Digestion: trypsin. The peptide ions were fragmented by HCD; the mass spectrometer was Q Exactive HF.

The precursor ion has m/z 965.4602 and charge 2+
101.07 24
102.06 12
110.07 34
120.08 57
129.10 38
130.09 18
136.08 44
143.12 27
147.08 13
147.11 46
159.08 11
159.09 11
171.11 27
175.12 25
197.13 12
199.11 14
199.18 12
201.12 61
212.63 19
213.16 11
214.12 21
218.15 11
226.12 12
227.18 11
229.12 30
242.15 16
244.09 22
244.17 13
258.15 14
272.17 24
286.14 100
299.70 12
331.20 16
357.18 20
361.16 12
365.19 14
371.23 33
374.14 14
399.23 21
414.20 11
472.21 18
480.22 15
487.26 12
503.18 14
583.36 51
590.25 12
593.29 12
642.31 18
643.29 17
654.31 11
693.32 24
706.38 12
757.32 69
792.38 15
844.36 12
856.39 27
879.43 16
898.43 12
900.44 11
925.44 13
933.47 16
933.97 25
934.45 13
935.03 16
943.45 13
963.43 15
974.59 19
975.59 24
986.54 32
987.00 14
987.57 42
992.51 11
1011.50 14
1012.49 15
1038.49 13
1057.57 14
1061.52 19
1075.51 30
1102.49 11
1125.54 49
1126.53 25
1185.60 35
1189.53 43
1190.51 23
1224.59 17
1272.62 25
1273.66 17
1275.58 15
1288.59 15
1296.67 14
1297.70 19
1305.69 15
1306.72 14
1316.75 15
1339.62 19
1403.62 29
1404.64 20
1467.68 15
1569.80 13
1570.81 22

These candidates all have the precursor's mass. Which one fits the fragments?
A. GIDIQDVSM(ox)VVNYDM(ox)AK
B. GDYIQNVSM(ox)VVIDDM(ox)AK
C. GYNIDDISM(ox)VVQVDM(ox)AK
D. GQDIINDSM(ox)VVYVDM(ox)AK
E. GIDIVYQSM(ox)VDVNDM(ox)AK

A
b and y ions matched in the spectrum: 15 for A, 5 for B, 4 for C, 6 for D and 8 for E.

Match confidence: very high
Peak assignments:
147.11 → y_1
218.15 → y_2
365.19 → y_3
480.22 → y_4
643.29 → y_5
757.32 → y_6
856.39 → y_7
1102.49 → y_9
1189.53 → y_10
1288.59 → y_11
1403.62 → y_12
171.11 → b_2
286.14 → b_3
399.23 → b_4
642.31 → b_6
129.10 → y_1-H2O
130.09 → y_1-NH3
201.12 → y_2-NH3
693.32 → y_6-CH4SO
1038.49 → y_9-CH4SO
1224.59 → y_11-CH4SO
1339.62 → y_12-CH4SO
1467.68 → y_13-CH4SO
143.12 → a_2
258.15 → a_3
371.23 → a_4
357.18 → int(DIQ)
472.21 → int(DIQD)
101.07 → imm(Q)
136.08 → imm(Y)